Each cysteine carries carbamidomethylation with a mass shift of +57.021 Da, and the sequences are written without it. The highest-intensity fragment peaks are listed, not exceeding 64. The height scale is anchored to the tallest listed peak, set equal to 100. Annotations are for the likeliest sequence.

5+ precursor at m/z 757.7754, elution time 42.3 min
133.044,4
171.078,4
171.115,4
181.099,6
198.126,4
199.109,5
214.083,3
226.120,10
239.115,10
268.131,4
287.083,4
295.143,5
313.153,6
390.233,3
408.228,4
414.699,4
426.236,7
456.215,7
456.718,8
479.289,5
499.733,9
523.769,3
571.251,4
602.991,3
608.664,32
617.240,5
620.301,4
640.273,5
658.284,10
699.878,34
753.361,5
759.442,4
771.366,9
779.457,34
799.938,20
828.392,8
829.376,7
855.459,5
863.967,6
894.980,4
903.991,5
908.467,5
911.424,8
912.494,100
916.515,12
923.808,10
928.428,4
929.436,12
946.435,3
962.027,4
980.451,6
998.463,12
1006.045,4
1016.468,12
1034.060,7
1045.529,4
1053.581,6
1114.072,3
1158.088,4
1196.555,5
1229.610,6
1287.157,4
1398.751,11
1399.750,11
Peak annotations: 779.457 y7; 390.233 y7++; 916.515 y8; 1053.581 y9; 1398.751 y12; 699.878 y12++; 799.938 y14++; 863.967 y15++; 912.494 y16++; 608.664 y16+++; 962.027 y17++; 1034.060 y19++; 1114.072 y20++; 1229.610 y23++; 923.808 y26+++; 239.115 b2; 571.251 b6; 658.284 b7; 771.366 b8; 828.392 b9; 414.699 b9++; 929.436 b10; 1016.468 b11; 855.459 y15-NH3++; 640.273 b7-H2O; 753.361 b8-H2O; 911.424 b10-H2O; 456.215 b10-H2O++; 998.463 b11-H2O; 499.733 b11-H2O++; 1196.555 b13-H2O; 171.115 internal LG; 181.099 internal PT-H2O; 198.126 internal PQ-CO; 199.109 internal PT; 226.120 internal PQ; 295.143 internal PQS-H2O; 313.153 internal PQS; 426.236 internal PQSL; 620.301 internal PTFHH; 133.044 C(cam) immonium; 456.718 b10-H2O++ isotope; 1399.750 y12 isotope
First choice: THSTGSSLGTSPTLGSSCGSVPQSLPTFHHPSHGLLR
Probability correct: 0.99
Modifications: only the fixed ones
Elemental formula: C161H254N50O54S
Calculated monoisotopic mass: 3783.8387 Da
Mass error: +0.5 ppm
Backbone bonds with an ion: 18 of 36
Protein match: La-related protein 1-like (LOC113508673, A0A7E5X2W4)
Location: 1001-1037
Species: Trichoplusia ni
Residues the ladder does not order: T1-H2, S3-S6, P12-L14, G15-S17, G19-S20, S24-L25, P26-F28, P31-R37

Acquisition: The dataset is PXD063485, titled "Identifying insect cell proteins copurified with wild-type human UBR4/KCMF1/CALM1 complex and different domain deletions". Species of origin: Trichoplusia ni. The sample: strain: High Five cells; material: purified recombinant human UBR4/KCMF1/CALM1 complex with copurified insect proteins; extract: HisTrap affinity and size-exclusion purification. Proteins were subjected to digestion with trypsin. Fragmentation: HCD; instrument: Orbitrap Exploris 480.